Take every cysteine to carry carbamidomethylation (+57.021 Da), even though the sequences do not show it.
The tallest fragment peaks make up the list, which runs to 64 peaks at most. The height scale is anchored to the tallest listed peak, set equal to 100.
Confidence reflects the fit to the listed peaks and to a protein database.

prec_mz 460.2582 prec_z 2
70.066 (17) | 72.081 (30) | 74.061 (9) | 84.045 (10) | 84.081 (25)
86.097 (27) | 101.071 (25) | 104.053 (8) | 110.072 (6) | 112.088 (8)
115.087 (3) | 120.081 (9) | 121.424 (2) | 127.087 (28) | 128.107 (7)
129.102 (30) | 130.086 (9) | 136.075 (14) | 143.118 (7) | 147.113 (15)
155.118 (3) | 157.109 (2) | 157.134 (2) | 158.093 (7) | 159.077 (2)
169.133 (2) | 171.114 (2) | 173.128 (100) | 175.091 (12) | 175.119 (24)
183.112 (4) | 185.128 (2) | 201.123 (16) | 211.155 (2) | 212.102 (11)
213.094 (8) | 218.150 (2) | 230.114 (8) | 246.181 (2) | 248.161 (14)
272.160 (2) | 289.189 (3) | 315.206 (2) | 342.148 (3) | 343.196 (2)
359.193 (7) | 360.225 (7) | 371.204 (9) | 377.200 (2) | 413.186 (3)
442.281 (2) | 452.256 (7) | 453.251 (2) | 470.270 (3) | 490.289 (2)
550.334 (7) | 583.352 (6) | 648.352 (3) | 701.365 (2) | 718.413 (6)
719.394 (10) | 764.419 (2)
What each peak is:
mz,ion
147.113,y1 +K
248.161,y2 +T
377.200,y3 +E
490.289,y4 +L
648.352,y6 +SA
719.394,y7 +A
201.123,b2 +TV
272.160,b3 +A
359.193,b4 +S
129.102,y1-H2O
130.086,y1-NH3
183.112,b2-H2O
74.061,a1
173.128,a2
143.118,internal VA-CO
157.134,internal AL-CO
159.077,internal AS
171.114,internal VA
185.128,internal AL
212.102,internal ASA-H2O
230.114,internal ASA
343.196,internal ASAL
72.081,imm. V
84.045,imm. E-H2O
84.081,imm. K-NH3
86.097,imm. L/I
Peptide: TVASALETK
Probability: 99%
Modified residues: none; Molecular formula: C39H70N10O15; Theoretical neutral mass: 918.5022 Da; Mass error: -0.4 ppm; Explained intensity: 58%; Cleavages seen: 7 of 8; From protein: Acetyltransferase (SAMN04488557_2249, A0A1I7NI23); Measured neutral mass: 918.502 Da; Order not shown by the fragments: T1-V2

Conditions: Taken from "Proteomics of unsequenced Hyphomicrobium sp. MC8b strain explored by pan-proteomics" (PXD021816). The sample was obtained from Hyphomicrobium sp. MC8b. The sample: strain: MC8b; material: cells; medium: mineral minimal medium; time: exponential phase; genome: PRJEB40967. The sample was digested using trypsin. The experiment used Q Exactive HF as its mass spectrometer.